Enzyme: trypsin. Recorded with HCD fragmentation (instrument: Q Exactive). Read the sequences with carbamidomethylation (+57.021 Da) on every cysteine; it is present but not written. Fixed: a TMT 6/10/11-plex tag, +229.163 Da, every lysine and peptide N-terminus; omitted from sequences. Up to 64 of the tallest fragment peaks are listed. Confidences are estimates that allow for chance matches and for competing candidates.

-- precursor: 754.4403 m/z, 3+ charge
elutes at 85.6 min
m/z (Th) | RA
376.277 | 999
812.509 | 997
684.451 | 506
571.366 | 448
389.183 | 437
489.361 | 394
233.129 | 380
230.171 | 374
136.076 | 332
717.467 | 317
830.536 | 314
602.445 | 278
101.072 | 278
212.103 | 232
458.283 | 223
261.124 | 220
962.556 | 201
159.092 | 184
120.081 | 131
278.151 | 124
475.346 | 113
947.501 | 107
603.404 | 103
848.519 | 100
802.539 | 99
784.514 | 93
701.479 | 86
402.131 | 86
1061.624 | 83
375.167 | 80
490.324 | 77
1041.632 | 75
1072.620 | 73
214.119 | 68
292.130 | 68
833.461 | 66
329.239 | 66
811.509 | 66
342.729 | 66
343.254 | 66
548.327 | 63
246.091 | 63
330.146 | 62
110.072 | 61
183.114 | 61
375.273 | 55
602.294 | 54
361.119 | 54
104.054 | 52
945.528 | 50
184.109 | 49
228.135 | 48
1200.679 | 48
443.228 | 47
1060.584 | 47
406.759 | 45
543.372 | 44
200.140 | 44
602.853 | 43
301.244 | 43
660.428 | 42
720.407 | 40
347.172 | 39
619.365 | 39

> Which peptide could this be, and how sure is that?
1. VELLQPYQVNMDLIK (prob. 99%)

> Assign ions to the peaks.
101.072  imm. Q
104.054  imm. M
136.076  imm. Y
200.140  internal-QV-CO
214.119  internal-VN
228.135  internal-QV
230.171  cleaved tag
233.129  internal-PY-CO
246.091  internal-NM
261.124  internal-PY
292.130  internal-YQ
301.244  a1+
329.239  b1+
361.119  internal-NMD
376.277  y1+
389.183  internal-QPY
458.283  b2+
489.361  y2+
543.372  a3+
571.366  b3+
602.294  internal-PYQVN
602.445  y3+
684.451  b4+
717.467  y4+
784.514  a5+
812.509  b5+
848.519  y5+
945.528  y6-NH3+
962.556  y6+
1061.624  y7+
1072.620  b7+
1200.679  b8+